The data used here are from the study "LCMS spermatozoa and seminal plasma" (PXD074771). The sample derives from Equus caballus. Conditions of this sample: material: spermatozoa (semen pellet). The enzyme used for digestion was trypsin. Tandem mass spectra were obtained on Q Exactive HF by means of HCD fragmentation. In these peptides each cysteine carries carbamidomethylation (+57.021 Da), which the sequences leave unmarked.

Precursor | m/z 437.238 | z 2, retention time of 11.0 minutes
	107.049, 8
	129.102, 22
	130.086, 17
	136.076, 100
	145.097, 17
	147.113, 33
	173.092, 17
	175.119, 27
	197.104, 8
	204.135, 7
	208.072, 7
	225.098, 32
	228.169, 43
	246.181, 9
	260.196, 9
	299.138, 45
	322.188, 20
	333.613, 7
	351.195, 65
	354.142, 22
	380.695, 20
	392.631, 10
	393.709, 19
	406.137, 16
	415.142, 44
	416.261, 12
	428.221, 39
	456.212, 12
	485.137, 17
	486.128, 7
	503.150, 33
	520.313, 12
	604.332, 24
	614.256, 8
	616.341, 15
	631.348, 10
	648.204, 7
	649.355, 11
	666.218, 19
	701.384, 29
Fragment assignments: 351.20 (y7 2+), 147.11 (y1), 701.38 (y7), 604.33 (y6), 129.10 (y1-H2O), 145.10 (a2), 130.09 (y1-NH3), 173.09 (b2), 456.21 (int. PGATE), 246.18 (y2)
Peptide call: ATPGATEVK
Assignment confidence: probable, 95%
Cleavages seen: 4 of 8
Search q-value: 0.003
Precursor neutral mass: 872.461 Da
Stretches of unproven order: A1-T2, G4-E7